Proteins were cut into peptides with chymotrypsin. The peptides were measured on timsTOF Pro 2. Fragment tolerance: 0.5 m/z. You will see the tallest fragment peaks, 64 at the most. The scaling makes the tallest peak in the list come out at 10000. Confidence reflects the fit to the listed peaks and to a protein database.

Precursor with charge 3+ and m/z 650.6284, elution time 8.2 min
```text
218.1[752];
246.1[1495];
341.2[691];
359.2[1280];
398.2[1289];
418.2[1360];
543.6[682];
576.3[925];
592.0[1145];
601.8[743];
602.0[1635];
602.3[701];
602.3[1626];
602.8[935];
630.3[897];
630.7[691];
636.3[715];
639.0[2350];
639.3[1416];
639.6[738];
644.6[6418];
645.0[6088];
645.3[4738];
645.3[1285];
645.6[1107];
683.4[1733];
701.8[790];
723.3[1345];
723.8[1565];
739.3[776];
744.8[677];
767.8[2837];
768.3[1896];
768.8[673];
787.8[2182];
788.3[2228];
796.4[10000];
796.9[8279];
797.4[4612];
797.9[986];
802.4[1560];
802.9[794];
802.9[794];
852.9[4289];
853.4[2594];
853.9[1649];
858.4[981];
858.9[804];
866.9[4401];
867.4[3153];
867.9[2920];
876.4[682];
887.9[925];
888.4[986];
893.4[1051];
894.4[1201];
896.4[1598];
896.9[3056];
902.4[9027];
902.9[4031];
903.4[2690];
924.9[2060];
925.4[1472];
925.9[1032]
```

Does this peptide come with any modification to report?
None.

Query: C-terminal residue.
Glutamine, i.e. Q.

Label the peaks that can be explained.
  418.2 y4
  576.3 y6
  876.4 y9
  739.3 y15 2+
  767.8 y16 2+
  796.4 y17 2+
  852.9 y18 2+
  896.4 y19 2+
  924.9 y20 2+
  246.1 b3
  359.2 b4
  866.9 b19 2+
  701.8 y14-H2O 2+
  341.2 b4-H2O
  398.2 b5-H2O
  893.4 b20-H2O 2+
  802.4 b18 2+ or y8-NH3
  902.4 b10 or b20 2+
  644.6 prec-H2O 3+

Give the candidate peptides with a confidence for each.
TGSLGGGEDKGDGDKSAAEAQ
Conf.: secure, 99%

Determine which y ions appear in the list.
y4, y6, y9, y15, y16, y17, y18, y19 and y20.

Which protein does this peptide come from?
Complexin-3 (CPLX3, Q8WVH0), residues 17 to 37.

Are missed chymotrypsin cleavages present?
Missed cleavages: 1; C-terminal to L4.

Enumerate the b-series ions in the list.
b3, b4 and b19.